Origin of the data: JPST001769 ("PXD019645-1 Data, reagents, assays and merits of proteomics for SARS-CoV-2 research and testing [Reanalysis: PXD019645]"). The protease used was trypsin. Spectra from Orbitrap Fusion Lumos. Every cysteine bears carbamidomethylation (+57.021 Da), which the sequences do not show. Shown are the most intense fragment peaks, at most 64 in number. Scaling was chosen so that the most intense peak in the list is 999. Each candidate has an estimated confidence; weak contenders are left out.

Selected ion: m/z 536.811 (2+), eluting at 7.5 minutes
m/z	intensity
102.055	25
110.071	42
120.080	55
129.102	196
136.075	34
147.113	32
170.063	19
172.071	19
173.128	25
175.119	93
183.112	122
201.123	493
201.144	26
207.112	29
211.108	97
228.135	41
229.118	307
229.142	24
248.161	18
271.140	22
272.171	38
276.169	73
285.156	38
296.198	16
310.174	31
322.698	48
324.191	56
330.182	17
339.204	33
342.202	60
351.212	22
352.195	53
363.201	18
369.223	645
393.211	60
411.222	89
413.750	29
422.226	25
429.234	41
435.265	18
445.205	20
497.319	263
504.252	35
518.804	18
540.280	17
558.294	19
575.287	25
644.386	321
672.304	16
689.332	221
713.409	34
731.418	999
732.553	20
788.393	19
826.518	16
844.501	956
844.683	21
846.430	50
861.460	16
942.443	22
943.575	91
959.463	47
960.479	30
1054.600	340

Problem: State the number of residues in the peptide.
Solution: 9 residues.

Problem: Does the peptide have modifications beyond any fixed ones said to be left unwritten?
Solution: No, none.

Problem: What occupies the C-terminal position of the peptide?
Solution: Arginine (R).

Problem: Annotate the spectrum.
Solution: 175.119 y1 +R; 272.171 y2 +P; 369.223 y3 +P; 497.319 y4 +K; 644.386 y5 +F; 322.698 y5 2+; 731.418 y6 +S; 844.501 y7 +L; 943.575 y8 +V; 229.118 b2 +EV; 342.202 b3 +L; 429.234 b4 +S; 351.212 y3-H2O; 352.195 y3-NH3; 713.409 y6-H2O; 413.750 y7-H2O 2+; 211.108 b2-H2O; 324.191 b3-H2O; 411.222 b4-H2O; 558.294 b5-H2O; 102.055 a1; 201.123 a2; 276.169 internal FK; 363.201 internal SFK; 120.080 Imm-F

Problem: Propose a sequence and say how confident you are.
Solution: EVLSFKPPR
P(correct): 99%

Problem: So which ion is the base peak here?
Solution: m/z 731.418 represents y6, namely the last 6 residues (SFKPPR), charge 1+.

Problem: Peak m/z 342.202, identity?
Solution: Assignment for m/z 342.202: b3, i.e. the first 3 residues (EVL), charge 1+.

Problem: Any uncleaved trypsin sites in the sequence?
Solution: The peptide contains none.

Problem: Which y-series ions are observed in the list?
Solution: y1, y2, y3, y4, y5, y6, y7 and y8.